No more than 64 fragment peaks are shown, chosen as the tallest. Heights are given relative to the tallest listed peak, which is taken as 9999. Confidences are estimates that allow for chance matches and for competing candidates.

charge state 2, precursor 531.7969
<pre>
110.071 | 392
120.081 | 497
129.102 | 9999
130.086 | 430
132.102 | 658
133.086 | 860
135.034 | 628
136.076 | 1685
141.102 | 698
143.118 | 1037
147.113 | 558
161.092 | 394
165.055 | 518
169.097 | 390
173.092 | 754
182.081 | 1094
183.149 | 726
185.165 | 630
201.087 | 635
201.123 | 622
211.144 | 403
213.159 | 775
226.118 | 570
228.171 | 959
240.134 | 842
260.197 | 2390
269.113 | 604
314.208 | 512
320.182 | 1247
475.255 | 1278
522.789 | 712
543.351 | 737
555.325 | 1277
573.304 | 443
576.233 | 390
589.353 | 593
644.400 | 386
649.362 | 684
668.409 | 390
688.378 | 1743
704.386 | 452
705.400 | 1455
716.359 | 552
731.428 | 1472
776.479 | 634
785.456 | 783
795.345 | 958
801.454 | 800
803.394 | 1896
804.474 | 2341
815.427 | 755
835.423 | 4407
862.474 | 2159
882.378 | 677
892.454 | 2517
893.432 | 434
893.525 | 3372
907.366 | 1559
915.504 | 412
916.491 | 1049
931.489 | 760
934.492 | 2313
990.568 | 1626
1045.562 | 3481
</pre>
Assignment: KVMDVTEKL
Chance of being right: 0.99
Theoretical neutral mass: 1061.5791 Da
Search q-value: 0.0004
Protein: Filamin-A-interacting protein 1 (FILIP1, Q7Z7B0)
Taxon: Homo sapiens
Measured neutral mass: 1061.579 Da
Stretches of unproven order: T6-E7
Peaks accounted for:
  132.102 y1
  211.144 b2-NH3
  228.171 b2
  260.197 y2
  522.789 precursor-H2O++
  573.304 b5
  589.353 y5
  704.386 y6
  803.394 b7
  835.423 y7
  916.491 y8-H2O
  931.489 b8
  934.492 y8

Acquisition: Material from Homo sapiens was analysed. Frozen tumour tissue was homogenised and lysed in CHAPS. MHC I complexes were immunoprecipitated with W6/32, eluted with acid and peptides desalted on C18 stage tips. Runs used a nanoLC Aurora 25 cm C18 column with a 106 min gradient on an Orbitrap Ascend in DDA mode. Experimental condition: material: primary tumor tissue (colon); clinical group: colorectal adenocarcinoma; extract: HLA class I peptides (W6/32 immunoprecipitation). Digestion enzyme: none used. Acquired on Orbitrap Ascend.